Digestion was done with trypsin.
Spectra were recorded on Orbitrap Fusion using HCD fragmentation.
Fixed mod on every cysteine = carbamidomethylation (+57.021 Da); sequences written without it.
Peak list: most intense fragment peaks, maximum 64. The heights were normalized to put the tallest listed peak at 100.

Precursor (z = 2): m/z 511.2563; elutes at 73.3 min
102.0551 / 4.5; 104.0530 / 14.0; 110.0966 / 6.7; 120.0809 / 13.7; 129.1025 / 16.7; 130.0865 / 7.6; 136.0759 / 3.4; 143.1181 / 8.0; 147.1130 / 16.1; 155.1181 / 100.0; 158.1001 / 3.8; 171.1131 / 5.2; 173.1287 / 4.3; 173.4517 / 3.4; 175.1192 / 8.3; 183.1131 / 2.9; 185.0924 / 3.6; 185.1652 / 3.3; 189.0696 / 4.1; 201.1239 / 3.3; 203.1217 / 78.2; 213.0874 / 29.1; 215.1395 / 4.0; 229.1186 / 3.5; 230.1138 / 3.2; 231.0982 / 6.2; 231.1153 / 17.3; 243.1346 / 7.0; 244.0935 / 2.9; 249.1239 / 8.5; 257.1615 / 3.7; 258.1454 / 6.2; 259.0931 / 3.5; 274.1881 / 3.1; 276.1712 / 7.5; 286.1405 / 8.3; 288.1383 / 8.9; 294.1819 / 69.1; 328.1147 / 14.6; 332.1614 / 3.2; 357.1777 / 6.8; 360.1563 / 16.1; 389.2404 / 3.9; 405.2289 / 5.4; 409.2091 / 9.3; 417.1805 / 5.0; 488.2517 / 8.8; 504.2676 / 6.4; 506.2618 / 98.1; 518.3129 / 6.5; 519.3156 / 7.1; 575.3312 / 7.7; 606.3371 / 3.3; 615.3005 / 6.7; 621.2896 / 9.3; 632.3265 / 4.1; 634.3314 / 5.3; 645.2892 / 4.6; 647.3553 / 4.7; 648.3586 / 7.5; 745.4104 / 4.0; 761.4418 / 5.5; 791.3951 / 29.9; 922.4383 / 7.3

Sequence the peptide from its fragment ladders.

The precursor at m/z 511.2563 with charge 2+ has a neutral mass of 1020.498 Da.

y-ion ladder, read starting at the C-terminus, from H2O plus a proton (19.018):
y1 147.1130: +128.0952 = K
y2 294.1819: +147.0689 = F
y3 409.2091: +115.0272 = D
y4 506.2618: +97.0527 = P
y5 621.2896: +115.0278 = D
y7 791.3951: +170.1055 = perhaps A + V, or G + L/I (order unknown)
y8 922.4383: +131.0432 = M
The gap from the last y ion to the whole peptide (MH+) is 99.07, which corresponds to V

b ions in order from the N-terminus, measured from a proton (1.007):
b2 231.1153: +230.1080 = perhaps E + T, or M + V (order unknown)
b3 288.1383: +57.0230 = G

From b 288.1383, y 621.2896 and the neutral mass: 113.08 = L/I

Record: peptide VMGIDPDFK, matched; mass 1020.495 Da, calculated. The steps do not tell L from I, so the letters chosen there are not shown by the ladders.

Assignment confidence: high, 99%
Assignments:
y1 147.11
y2 294.18
y3 409.21
y4 506.26
y5 621.29
y7 791.40
y8 922.44
b2 231.12
b3 288.14
y1-H2O 129.10
y1-NH3 130.09
y2-H2O 276.17
y4-H2O 488.25
a2 203.12
internal GI-CO 143.12
internal GI 171.11
internal DP-CO 185.09
internal MG 189.07
internal ID-CO 201.12
internal DP 213.09
internal ID 229.12
internal GID 286.14
internal DPD 328.11
internal PDF 360.16
internal MGID 417.18
immonium M 104.05
immonium F 120.08